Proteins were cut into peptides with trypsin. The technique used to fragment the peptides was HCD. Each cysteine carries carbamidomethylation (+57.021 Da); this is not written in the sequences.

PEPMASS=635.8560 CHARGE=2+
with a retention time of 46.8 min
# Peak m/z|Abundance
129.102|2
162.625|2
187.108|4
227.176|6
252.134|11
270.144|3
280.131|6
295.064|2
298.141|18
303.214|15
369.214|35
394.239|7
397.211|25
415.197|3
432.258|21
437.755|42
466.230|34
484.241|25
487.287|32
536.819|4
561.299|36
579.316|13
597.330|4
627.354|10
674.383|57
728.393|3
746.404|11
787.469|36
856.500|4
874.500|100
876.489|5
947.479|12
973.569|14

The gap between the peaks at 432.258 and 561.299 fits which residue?
Taking the difference yields 129.041, in agreement with glutamate (E), residue mass 129.043.

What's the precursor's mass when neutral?
1269.697 Da; that is (m/z − 1.00728) times 2.

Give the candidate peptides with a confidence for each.
1. (-17.03)-QSVVSLLEERK, 99%

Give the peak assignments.
874.500 is y(7), 674.383 is y(5), 437.755 is y(7)++, 787.469 is y(6), 561.299 is y(4), 369.214 is a(4), 466.230 is b(5)-H2O, 487.287 is y(8)++, 397.211 is b(4), 484.241 is b(5), 432.258 is y(3), 298.141 is b(3), 303.214 is y(2), 973.569 is y(8), 579.316 is b(6)-H2O, 394.239 is y(6)++, 227.176 is internal LL, 280.131 is b(3)-H2O, 187.108 is internal SV, 536.819 is y(9)++, 597.330 is b(6), 415.197 is internal EER, 270.144 is a(3), 129.102 is y(1)-H2O

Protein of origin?
Fibronectin type 3 and ankyrin repeat domains protein 1 (FANK1, Q8TC84), residues 324 to 334.